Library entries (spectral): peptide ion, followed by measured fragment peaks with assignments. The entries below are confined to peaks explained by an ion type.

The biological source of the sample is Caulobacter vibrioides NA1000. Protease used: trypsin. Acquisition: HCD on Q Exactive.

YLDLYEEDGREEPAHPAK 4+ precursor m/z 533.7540
```
m/z: 147.1128 Int.: 18 [y1]
m/z: 201.1234 Int.: 86 [y2-NH3]
m/z: 218.1501 Int.: 8 [y2]
m/z: 229.1183 Int.: 24 [int. LD]
m/z: 249.1597 Int.: 100 [a2]
m/z: 265.1183 Int.: 14 [int. YE-CO]
m/z: 277.1543 Int.: 18 [b2]
m/z: 293.1135 Int.: 10 [int. YE]
m/z: 315.2026 Int.: 66 [y3]
m/z: 392.1814 Int.: 28 [b3]
m/z: 546.2781 Int.: 16 [y10(2+)]
m/z: 603.7969 Int.: 12 [y11(2+)]
m/z: 620.3553 Int.: 10 [y6]
m/z: 659.3114 Int.: 6 [y12-H2O(2+)]
m/z: 723.8308 Int.: 13 [y13-H2O(2+)]
m/z: 724.3363 Int.: 14 [y13-H2O(2+) M+1]
m/z: 732.8400 Int.: 51 [y13(2+)]
m/z: 814.3706 Int.: 65 [y14(2+)]
m/z: 928.4205 Int.: 6 [y16(2+)]
```
Reliability: confident

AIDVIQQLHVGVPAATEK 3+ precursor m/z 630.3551
```
m/z: 130.0864 Int.: 11 [y1-NH3]
m/z: 147.1129 Int.: 20 [y1]
m/z: 157.1335 Int.: 100 [a2]
m/z: 185.1281 Int.: 29 [b2]
m/z: 187.1077 Int.: 15 [int. DV-CO]
m/z: 215.1022 Int.: 10 [int. DV]
m/z: 242.1494 Int.: 9 [int. IQ]
m/z: 258.1442 Int.: 9 [y2-H2O]
m/z: 300.1545 Int.: 42 [b3]
m/z: 328.1869 Int.: 9 [int. IDV]
m/z: 370.2079 Int.: 6 [int. IQQ]
m/z: 371.2314 Int.: 9 [a4]
m/z: 377.2031 Int.: 13 [y3]
m/z: 399.2228 Int.: 10 [b4]
m/z: 616.3301 Int.: 51 [y6]
m/z: 680.8693 Int.: 17 [y13-NH3(2+)]
m/z: 689.3778 Int.: 13 [y13(2+)]
m/z: 745.9191 Int.: 26 [y14(2+)]
m/z: 746.4180 Int.: 28 [y14(2+) M+1]
m/z: 772.4185 Int.: 29 [y8]
m/z: 795.4526 Int.: 13 [y15(2+)]
m/z: 852.9667 Int.: 58 [y16(2+)]
m/z: 871.4880 Int.: 14 [y9]
m/z: 1008.5491 Int.: 25 [y10]
m/z: 1121.6287 Int.: 11 [y11]
```
Reliability: confident